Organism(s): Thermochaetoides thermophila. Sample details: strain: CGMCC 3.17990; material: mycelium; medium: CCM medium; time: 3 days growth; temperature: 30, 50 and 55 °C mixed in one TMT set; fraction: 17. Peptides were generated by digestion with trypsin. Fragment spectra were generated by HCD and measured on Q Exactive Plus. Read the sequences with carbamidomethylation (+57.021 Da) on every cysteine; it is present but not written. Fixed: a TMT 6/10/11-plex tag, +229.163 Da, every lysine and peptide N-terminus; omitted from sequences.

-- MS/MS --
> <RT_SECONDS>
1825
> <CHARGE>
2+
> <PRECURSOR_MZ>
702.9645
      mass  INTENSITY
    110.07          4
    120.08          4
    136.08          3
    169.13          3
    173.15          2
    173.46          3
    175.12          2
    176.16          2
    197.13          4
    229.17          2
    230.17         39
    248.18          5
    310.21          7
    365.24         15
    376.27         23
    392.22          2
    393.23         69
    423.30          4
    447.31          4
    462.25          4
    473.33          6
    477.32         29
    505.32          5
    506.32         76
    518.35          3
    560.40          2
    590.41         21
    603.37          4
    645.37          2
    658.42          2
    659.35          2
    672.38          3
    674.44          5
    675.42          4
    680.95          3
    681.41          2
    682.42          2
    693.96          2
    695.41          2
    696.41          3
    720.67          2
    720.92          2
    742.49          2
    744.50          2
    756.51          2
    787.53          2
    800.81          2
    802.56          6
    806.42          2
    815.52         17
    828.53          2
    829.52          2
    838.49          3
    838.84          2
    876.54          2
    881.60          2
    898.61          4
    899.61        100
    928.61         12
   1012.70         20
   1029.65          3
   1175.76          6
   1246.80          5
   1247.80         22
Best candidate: YLPVLITK, confident
Molecular formula: C63[13C]8H119N11[15N]2O15 | Monoisotopic mass: 1403.9158 Da | Intensity explained: 77% | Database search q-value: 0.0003 | Species: Chaetomium thermophilum | Residues the ladder does not order: V4-L5
Labelled peaks: 376.27 = y1 | 477.32 = y2 | 590.41 = y3 | 802.56 = y5 | 899.61 = y6 | 1012.70 = y7 | 393.23 = b1 | 506.32 = b2 | 603.37 = b3 | 815.52 = b5 | 928.61 = b6 | 1029.65 = b7 | 881.60 = y6-H2O | 365.24 = a1 | 787.53 = a5 | 693.96 = precursor-H2O^2 | 169.13 = int(PV-CO) | 197.13 = int(PV) | 310.21 = int(LPV) | 423.30 = int(LPVL) | 136.08 = imm. Y | 230.17 = intact tag